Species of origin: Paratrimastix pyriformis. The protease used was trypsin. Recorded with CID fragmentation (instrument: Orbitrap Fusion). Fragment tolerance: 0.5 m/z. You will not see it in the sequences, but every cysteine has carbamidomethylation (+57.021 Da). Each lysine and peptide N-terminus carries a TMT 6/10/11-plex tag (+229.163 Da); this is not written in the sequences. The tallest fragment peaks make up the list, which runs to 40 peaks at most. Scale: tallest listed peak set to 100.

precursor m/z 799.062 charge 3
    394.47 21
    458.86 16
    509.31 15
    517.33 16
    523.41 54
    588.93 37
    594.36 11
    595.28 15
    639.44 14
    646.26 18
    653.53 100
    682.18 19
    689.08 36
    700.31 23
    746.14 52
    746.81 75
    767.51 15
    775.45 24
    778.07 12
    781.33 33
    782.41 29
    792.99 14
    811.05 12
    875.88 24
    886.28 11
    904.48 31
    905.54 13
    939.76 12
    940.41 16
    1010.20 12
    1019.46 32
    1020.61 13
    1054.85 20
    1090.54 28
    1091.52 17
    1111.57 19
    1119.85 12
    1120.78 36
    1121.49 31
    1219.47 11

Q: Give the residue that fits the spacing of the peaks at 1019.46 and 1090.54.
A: The observed gap, 71.08, agrees with the residue mass of alanine (A), 71.04.

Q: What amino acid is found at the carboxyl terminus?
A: Arginine, R.

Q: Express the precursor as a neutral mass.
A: 2394.164 Da. Working: subtract the proton mass 1.00728 from the m/z, then multiply by 3.

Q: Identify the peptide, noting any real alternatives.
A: KAEEEMEADEEESAALR
Probability correct: 0.99

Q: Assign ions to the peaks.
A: 394.47 = b3++, 458.86 = b4++, 517.33 = y5, 523.41 = b5++, 588.93 = b6++, 646.26 = y6, 653.53 = b7++, 689.08 = b8++, 746.81 = b9++, 775.45 = y7, 811.05 = b10++, 875.88 = b11++, 904.48 = y8, 905.54 = y8 13C, 940.41 = b12++, 1010.20 = b14-H2O++, 1019.46 = y9, 1020.61 = y9 13C, 1054.85 = b15++, 1090.54 = y10, 1091.52 = y10 13C, 1219.47 = y11

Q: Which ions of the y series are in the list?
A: y5, y6, y7, y8, y9, y10 and y11.

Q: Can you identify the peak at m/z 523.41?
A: You are looking at b5++ at m/z 523.41, which corresponds to the first 5 residues (KAEEE), charge 2+.

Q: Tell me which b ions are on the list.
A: b3, b4, b5, b6, b7, b8, b9, b10, b11, b12 and b15.

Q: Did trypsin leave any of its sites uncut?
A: Missed cleavages: 1; C-terminal to K1.